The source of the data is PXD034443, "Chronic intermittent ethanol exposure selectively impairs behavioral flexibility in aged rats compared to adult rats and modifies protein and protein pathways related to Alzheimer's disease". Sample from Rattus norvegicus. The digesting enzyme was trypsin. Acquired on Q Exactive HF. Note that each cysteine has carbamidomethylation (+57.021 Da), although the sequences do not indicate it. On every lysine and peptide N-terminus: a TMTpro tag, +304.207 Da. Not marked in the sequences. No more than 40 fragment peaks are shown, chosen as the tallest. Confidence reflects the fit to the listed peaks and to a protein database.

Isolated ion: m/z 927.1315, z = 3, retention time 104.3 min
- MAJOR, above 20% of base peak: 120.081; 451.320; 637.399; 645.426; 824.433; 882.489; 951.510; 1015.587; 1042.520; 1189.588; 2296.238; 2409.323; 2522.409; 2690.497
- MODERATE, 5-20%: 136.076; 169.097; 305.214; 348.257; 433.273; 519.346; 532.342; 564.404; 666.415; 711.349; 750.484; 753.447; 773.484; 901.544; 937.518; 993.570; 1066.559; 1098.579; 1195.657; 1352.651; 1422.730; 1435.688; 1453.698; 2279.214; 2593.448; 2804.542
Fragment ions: 451.320 is y1; 637.399 is y2; 750.484 is y3; 993.570 is y5; 519.346 is b2; 666.415 is b3; 753.447 is b4; 882.489 is b5; 1042.520 is b6; 1189.588 is b7; 1352.651 is b8; 1453.698 is b9; 1435.688 is b9-18; 120.081 is immonium F; 136.076 is immonium Y; 305.214 is intact tag
Possible identities:
1. TIFSECFYTMAMNELWK (99%)
Monoisotopic mass: 2778.3716 Da | Error: +0.4 ppm | Intensity explained: 43% | Bonds covered: 12 of 16 | Taxon: Rattus norvegicus | Measured neutral mass: 2778.373 Da
Probable co-eluting peptide: MGMSIIEQLDPVSFSNYLK (3+, m/z 927.50): 564.404 is y2; 711.349 is b4; 824.433 is b5; 937.518 is b6; 1066.559 is b7; 1422.730 is b10